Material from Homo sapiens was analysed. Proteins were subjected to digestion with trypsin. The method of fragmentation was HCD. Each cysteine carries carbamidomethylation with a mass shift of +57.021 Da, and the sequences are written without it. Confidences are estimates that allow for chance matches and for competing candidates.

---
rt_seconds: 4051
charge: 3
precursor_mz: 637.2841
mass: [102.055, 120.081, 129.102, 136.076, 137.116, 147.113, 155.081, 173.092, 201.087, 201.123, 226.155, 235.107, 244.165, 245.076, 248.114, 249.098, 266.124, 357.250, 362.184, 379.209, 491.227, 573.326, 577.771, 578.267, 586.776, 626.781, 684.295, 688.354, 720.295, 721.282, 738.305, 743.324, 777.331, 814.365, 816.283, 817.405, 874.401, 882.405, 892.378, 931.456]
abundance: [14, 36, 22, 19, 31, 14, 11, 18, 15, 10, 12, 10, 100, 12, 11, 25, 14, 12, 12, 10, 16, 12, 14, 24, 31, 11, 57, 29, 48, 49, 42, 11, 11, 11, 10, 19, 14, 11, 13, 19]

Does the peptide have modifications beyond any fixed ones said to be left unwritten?
Yes, it carries deamidation on N5.

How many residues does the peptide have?
17 residues.

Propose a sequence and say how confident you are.
QHLEN[Deamidated]DPGSNEDTDIPK (confidence 99%)

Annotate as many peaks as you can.
y2 244.165, b6-17 721.282, b6-18 720.295, b6 738.305, y11^2 586.776, y6 688.354, b2-17 249.098, y11-17^2 578.267, y1-18 129.102, y7 817.405, b4-17 491.227, imm. E 102.055, y1 147.113, b2 266.124, y11-18^2 577.771, b8 892.378, y3 357.250, b3-17 362.184, y2-18 226.155, internal EN[Deamidated] 245.076, y5 573.326, y15-17^2 814.365, internal PG 155.081, b2-18 248.114, b3 379.209

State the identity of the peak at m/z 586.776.
m/z 586.776 is due to y11^2, that is, the last 11 residues (PGSNEDTDIPK), charge 2+.

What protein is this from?
Thioredoxin-like protein 1 (TXNL1, O43396), residues 105 to 121.